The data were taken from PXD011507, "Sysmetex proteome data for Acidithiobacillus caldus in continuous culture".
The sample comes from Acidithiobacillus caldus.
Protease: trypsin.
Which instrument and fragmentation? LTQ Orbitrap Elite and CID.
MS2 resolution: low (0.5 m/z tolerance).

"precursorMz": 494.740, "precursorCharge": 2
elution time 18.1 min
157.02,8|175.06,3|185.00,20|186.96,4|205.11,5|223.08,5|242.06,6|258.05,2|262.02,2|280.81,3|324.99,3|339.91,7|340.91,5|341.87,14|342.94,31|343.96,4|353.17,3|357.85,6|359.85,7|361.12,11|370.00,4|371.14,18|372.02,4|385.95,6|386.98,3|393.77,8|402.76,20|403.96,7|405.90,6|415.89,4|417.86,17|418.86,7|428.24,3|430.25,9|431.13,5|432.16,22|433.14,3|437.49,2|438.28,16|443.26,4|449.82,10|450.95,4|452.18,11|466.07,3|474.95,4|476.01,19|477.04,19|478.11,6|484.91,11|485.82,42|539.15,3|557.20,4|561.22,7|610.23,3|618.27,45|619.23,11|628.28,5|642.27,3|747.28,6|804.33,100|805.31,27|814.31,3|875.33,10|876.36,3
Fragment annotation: 175.06 -> y1, 361.12 -> y3, 432.16 -> y4, 561.22 -> y5, 618.27 -> y6, 747.28 -> y7, 804.33 -> y8, 402.76 -> y8++, 875.33 -> y9, 438.28 -> y9++, 185.00 -> b2, 242.06 -> b3, 371.14 -> b4, 428.24 -> b5, 557.20 -> b6, 628.28 -> b7, 814.31 -> b9, 353.17 -> b4-H2O, 539.15 -> b6-H2O, 610.23 -> b7-H2O, 157.02 -> y1-H2O or a2, 485.82 -> prec-H2O++, 372.02 -> b4 isotope, 433.14 -> y4 isotope, 619.23 -> y6 isotope, 805.31 -> y8 isotope, 876.36 -> y9 isotope
Top hit: LAGEGEAGER (confidence 0.99)
Modified residues: none
Elemental formula: C39H65N13O17
Calculated monoisotopic mass: 987.4621 Da
Backbone bonds with an ion: 8 of 9
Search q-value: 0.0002
Protein's organism: Acidithiobacillus caldus
Precursor neutral mass: 987.465 Da
Stretches of unproven order: G8-E9